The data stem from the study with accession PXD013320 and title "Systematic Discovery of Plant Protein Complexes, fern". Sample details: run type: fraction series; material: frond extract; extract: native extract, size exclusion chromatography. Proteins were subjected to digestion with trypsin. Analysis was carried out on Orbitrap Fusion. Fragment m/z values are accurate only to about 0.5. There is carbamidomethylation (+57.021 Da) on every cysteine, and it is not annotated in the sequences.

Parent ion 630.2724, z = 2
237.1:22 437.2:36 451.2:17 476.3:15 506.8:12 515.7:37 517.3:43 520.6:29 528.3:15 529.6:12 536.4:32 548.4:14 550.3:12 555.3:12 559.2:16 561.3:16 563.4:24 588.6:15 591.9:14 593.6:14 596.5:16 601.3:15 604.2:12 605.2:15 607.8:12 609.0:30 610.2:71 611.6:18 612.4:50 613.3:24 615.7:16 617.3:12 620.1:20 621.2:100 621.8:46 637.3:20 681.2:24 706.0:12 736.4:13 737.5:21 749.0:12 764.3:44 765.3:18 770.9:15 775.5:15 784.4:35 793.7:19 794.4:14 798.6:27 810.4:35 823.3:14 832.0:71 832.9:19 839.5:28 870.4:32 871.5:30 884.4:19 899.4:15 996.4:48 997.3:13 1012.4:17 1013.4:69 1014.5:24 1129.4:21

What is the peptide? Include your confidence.
* MDGGDFTVFDR | very high

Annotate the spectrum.
621.2 → precursor-H2O^2
1013.4 → y9
437.2 → y3
784.4 → y6
536.4 → y4
1014.5 → y9 isotope
637.3 → y5
476.3 → b5
899.4 → y7
605.2 → b6-H2O
823.3 → b8

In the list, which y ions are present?
y3, y4, y5, y6, y7 and y9.

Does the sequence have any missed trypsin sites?
None present.